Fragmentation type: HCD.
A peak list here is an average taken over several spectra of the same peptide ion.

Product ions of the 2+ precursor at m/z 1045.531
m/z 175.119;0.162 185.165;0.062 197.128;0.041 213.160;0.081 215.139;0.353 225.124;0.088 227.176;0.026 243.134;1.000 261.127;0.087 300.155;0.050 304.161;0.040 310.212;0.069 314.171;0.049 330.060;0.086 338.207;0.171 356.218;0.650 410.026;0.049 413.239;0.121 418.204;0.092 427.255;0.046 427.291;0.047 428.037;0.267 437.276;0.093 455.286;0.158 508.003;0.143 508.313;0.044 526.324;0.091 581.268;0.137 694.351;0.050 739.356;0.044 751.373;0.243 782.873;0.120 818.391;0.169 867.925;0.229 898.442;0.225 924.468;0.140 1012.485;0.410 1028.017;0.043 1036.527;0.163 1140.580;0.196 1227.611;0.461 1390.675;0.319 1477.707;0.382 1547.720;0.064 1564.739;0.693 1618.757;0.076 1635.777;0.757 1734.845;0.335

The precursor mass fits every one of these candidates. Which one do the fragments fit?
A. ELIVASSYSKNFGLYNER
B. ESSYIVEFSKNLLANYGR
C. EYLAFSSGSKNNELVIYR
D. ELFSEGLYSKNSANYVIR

Option A, ELIVASSYSKNFGLYNER.

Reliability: firm, 99%
Labelled peaks: y_1 175.119 | int IV-CO 185.165 | int IV 213.160 | a_2 215.139 | b_2-H2O 225.124 | int LI 227.176 | b_2 243.134 | y_2 304.161 | b_3-H2O 338.207 | b_3 356.218 | y_3 418.204 | a_4 427.291 | b_4-H2O 437.276 | b_4 455.286 | b_5-H2O 508.313 | b_5 526.324 | y_4 581.268 | y_5 694.351 | y_12++ 739.356 | y_6 751.373 | y_13++ 782.873 | y_14++ 818.391 | y_15++ 867.925 | y_7 898.442 | y_16++ 924.468 | y_8 1012.485 | prec-H2O++ 1036.527 | y_9 1140.580 | y_10 1227.611 | y_11 1390.675 | y_12 1477.707 | y_13-NH3 1547.720 | y_13 1564.739 | y_14-NH3 1618.757 | y_14 1635.777 | y_15 1734.845